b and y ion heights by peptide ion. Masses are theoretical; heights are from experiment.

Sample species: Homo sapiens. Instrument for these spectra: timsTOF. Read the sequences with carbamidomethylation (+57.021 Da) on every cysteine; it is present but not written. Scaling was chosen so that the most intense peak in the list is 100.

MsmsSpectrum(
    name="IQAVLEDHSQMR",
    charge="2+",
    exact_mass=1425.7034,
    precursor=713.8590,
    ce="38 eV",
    peakList=[(773.336,100.0,"y6"),(242.150,97.7,"b2"),(902.378,92.0,"y7"),(1185.568,87.5,"y10"),(313.187,64.8,"b3"),(1015.463,55.7,"y8"),(1114.531,45.5,"y9"),(658.309,43.2,"y5"),(1313.627,37.5,"y11"),(769.409,29.5,"b7")]
)

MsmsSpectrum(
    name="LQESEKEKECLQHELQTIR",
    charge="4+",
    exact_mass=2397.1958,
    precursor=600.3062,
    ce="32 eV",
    peakList=[(517.309,100.0,"y4"),(630.393,95.7,"y5"),(713.859,95.7,"y11 2+"),(884.912,90.2,"b14 2+"),(389.251,75.0,"y3"),(1079.034,60.9,"y17 2+"),(649.338,56.5,"y10 2+"),(759.436,53.3,"y6"),(1024.553,23.9,"y8"),(896.495,13.0,"y7"),(715.362,12.0,"b6")]
)

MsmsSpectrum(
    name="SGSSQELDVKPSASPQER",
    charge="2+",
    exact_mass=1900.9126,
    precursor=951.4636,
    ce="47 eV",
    peakList=[(871.427,100.0,"y8"),(999.522,95.2,"y9"),(576.226,75.8,"b6"),(1213.617,75.8,"y11"),(529.273,74.2,"y4"),(804.337,74.2,"b8"),(447.183,70.9,"b5"),(689.310,67.7,"b7"),(1098.590,66.1,"y10"),(1215.585,66.1,"b12"),(1326.701,66.1,"y12"),(903.405,59.7,"b9"),(616.305,54.8,"y5")]
)